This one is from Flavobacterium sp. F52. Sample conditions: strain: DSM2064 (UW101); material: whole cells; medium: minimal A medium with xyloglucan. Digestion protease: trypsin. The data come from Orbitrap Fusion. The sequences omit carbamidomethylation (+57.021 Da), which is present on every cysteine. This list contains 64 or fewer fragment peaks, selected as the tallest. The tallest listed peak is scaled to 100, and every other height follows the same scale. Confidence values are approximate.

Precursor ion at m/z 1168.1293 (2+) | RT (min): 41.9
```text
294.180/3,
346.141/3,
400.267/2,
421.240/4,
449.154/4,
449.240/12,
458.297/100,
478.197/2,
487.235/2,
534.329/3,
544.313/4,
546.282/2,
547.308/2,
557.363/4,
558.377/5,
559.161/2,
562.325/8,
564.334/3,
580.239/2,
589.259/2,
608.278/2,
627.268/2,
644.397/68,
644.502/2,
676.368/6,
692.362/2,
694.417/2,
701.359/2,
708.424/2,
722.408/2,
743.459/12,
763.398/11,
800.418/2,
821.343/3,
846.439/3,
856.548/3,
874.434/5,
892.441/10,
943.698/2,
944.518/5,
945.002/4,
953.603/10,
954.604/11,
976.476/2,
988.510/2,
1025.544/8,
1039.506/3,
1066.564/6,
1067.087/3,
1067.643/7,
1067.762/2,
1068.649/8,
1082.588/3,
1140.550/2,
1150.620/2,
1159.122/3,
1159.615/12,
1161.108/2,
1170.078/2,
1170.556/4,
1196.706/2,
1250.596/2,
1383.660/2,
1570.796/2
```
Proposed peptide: ATLYINSEFTQNPIVSVPTLK (prob. 99%)
Modifications: none; Theoretical neutral mass: 2334.2471 Da; Precursor mass error: -1.3 ppm; Backbone bonds with an ion: 15 of 20; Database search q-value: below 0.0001; Measured neutral mass: 2334.244 Da; Order taken from the database: A1-L3, P18-K21
Ions assigned:
```text
294.180/3 [?],
346.141/3 [?],
400.267/2 [?],
421.240/4 [?],
449.154/4 [?],
449.240/12 [b4],
458.297/100 [y4],
478.197/2 [?],
487.235/2 [?],
534.329/3 [y10^2],
544.313/4 [b5-H2O],
546.282/2 [?],
547.308/2 [?],
557.363/4 [y5],
558.377/5 [?],
559.161/2 [?],
562.325/8 [b5],
564.334/3 [?],
580.239/2 [?],
589.259/2 [?],
608.278/2 [?],
627.268/2 [?],
644.397/68 [y6],
644.502/2 [?],
676.368/6 [b6],
692.362/2 [?],
694.417/2 [?],
701.359/2 [?],
708.424/2 [?],
722.408/2 [y13^2],
743.459/12 [y7],
763.398/11 [b7],
800.418/2 [?],
821.343/3 [?],
846.439/3 [?],
856.548/3 [y8],
874.434/5 [b8-H2O],
892.441/10 [b8],
943.698/2 [?],
944.518/5 [?],
945.002/4 [?],
953.603/10 [y9],
954.604/11 [y9+i],
976.476/2 [?],
988.510/2 [?],
1025.544/8 [y18^2],
1039.506/3 [b9],
1066.564/6 [?],
1067.087/3 [?],
1067.643/7 [y10],
1067.762/2 [?],
1068.649/8 [y10+i],
1082.588/3 [?],
1140.550/2 [b10],
1150.620/2 [?],
1159.122/3 [p-H2O^2],
1159.615/12 [p-NH3^2],
1161.108/2 [?],
1170.078/2 [?],
1170.556/4 [?],
1196.706/2 [?],
1250.596/2 [b11-H2O],
1383.660/2 [?],
1570.796/2 [?]
```